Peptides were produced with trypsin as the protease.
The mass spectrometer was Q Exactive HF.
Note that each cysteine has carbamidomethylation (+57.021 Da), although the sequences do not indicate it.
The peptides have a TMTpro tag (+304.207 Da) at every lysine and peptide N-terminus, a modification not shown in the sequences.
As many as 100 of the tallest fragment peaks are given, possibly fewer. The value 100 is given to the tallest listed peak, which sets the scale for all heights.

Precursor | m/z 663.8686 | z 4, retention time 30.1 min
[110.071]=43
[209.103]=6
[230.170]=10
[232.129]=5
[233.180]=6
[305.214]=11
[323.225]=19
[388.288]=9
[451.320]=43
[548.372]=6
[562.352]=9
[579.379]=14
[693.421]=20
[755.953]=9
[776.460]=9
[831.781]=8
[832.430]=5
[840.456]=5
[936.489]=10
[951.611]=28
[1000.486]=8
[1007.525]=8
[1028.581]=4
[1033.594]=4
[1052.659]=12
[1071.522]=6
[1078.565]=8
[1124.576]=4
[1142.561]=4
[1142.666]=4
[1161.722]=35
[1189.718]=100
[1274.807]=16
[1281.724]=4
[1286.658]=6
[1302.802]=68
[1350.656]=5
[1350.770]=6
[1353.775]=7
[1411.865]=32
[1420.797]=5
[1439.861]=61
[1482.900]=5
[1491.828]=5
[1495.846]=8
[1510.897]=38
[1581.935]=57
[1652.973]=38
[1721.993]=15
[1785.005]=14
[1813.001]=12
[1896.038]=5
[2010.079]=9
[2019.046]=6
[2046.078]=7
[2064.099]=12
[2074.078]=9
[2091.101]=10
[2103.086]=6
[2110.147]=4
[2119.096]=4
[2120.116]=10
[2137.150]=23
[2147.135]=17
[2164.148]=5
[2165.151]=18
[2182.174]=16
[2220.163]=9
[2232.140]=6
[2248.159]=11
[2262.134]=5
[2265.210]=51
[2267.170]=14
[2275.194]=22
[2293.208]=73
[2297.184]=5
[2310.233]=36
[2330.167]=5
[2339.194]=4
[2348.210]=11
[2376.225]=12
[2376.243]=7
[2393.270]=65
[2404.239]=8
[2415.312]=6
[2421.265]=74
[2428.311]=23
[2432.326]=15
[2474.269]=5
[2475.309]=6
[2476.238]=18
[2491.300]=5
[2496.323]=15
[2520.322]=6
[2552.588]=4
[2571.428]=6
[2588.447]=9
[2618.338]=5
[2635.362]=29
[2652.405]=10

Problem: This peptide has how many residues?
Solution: 15 residues.

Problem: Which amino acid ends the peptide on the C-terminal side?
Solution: Lysine (K)

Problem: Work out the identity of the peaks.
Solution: {"451.320": "y1+ +K", "579.379": "y2+ +Q", "693.421": "y3+ +N", "840.456": "y4+ +M(ox)", "1000.486": "y5+ +C", "1071.522": "y6+ +A", "1142.561": "y7+ +A", "1350.656": "y9+ +HA", "951.611": "b3+ +KVD", "1052.659": "b4+ +T", "1189.718": "b5+ +H", "1302.802": "b6+ +I", "1439.861": "b7+ +H", "1510.897": "b8+ +A", "755.953": "b8++", "1581.935": "b9+ +A", "1652.973": "b10+ +A", "1813.001": "b11+ +C", "2074.078": "b13+ +M(ox)N", "562.352": "y2-NH3+", "776.460": "y4-CH4SO+", "936.489": "y5-CH4SO+", "1007.525": "y6-CH4SO+", "1078.565": "y7-CH4SO+", "1286.658": "y9-CH4SO+", "1896.038": "b12-CH4SO+", "2010.079": "b13-CH4SO+", "1161.722": "a5+", "1274.807": "a6+", "1411.865": "a7+", "1482.900": "a8+", "1785.005": "a11+", "2046.078": "a13+", "110.071": "H immonium", "305.214": "intact tag"}

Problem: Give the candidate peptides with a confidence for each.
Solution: KVDTHIHAAACM(ox)NQK (0.99)

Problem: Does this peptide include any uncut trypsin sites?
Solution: Missed after K1; count 1.

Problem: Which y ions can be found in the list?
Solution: y1, y2, y3, y4, y5, y6, y7 and y9.

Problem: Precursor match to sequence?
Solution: The error is -0.2 ppm, given a calculated m/z of 663.8687.